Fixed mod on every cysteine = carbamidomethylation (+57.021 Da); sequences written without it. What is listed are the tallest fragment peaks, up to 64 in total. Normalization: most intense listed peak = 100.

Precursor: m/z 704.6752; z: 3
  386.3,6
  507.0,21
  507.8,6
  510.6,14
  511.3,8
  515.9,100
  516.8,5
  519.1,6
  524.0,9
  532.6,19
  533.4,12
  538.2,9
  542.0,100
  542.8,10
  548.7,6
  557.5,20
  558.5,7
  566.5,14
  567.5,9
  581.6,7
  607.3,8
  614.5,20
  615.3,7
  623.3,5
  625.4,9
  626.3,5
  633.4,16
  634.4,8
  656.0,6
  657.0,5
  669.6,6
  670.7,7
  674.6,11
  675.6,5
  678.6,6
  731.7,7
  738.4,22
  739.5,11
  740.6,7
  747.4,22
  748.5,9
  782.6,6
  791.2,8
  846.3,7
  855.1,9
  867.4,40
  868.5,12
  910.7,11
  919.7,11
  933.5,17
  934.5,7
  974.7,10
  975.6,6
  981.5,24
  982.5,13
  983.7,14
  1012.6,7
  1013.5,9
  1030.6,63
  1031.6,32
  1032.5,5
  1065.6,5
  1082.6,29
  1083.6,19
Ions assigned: 633.4 y5 | 747.4 y6 | 933.5 y7 | 1030.6 y8 | 515.9 y8(2+) | 566.5 y9(2+) | 623.3 y10(2+) | 538.2 b4 | 625.4 b5 | 738.4 b6 | 867.4 b7 | 981.5 b8 | 1082.6 b9 | 542.0 b9(2+) | 855.1 b14(2+) | 919.7 b15(2+) | 983.7 b16(2+) | 386.3 y3-H2O | 1013.5 y8-NH3 | 507.0 y8-H2O(2+) | 557.5 y9-H2O(2+) | 614.5 y10-H2O(2+) | 607.3 b5-H2O | 674.6 b11-H2O(2+) | 910.7 b15-H2O(2+) | 974.7 b16-H2O(2+) | 634.4 y5 isotope | 739.5 b6 isotope | 748.5 y6 isotope | 868.5 b7 isotope | 934.5 y7 isotope | 982.5 b8 isotope | 1031.6 y8 isotope | 1083.6 b9 isotope
Assignment: RAYFSLENTPWNTQEQK 0.99
Explained intensity: 77% | Bonds covered: 12 of 16 | Protein: P60-like lipoprotein (mhp364, Q600U0) | Taxon: Mesomycoplasma hyopneumoniae | Precursor neutral mass: 2111.004 Da

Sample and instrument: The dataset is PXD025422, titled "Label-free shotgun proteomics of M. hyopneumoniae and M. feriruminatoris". The study covers Mesomycoplasma hyopneumoniae 232 and Mycoplasma feriruminatoris. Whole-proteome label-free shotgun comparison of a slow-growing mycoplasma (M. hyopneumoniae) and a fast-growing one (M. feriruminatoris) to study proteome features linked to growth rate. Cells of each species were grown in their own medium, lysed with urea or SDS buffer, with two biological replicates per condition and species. Peptides were generated by digestion with trypsin. Instrument: LTQ Orbitrap Velos (fragmentation by CID). Fragment m/z values are accurate only to about 0.5.